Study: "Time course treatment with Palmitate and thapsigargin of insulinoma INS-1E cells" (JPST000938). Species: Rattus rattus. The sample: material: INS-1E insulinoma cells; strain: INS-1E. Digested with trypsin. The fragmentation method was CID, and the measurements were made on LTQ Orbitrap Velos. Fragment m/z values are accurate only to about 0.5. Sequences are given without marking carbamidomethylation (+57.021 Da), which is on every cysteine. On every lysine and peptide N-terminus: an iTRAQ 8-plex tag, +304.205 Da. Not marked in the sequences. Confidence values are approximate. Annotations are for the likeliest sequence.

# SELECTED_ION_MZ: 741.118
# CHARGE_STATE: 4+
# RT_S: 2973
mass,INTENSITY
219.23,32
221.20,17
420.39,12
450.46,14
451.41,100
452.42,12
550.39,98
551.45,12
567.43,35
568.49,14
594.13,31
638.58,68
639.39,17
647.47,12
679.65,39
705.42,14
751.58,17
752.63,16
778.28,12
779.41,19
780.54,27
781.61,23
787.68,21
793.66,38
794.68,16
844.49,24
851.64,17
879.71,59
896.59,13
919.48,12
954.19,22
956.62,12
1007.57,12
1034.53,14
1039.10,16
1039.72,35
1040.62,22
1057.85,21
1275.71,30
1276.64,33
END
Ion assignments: [(420.39, "b1"), (451.41, "y1"), (452.42, "y1 M+1"), (550.39, "y2"), (551.45, "y2 M+1"), (567.43, "b2"), (568.49, "b2 M+1"), (638.58, "b8(2+)"), (679.65, "y3"), (780.54, "y4"), (787.68, "y11(2+)"), (793.66, "b4"), (794.68, "b4 M+1"), (851.64, "y5"), (879.71, "y13(2+)"), (956.62, "b5"), (1039.72, "b6-18"), (1040.62, "b6-18 M+1"), (1057.85, "b6"), (1275.71, "b8")]
Candidate: DFPEYTFAIADEEDYATEVK
Estimated confidence: 99%
Modifications: only the fixed ones; Chemical formula: C121[13C]14H197N27[15N]2O45; Share of listed intensity explained: 65%; Observed mass: 2960.443 Da; Order not fixed by the main ion series: P3-E4, A10-Y15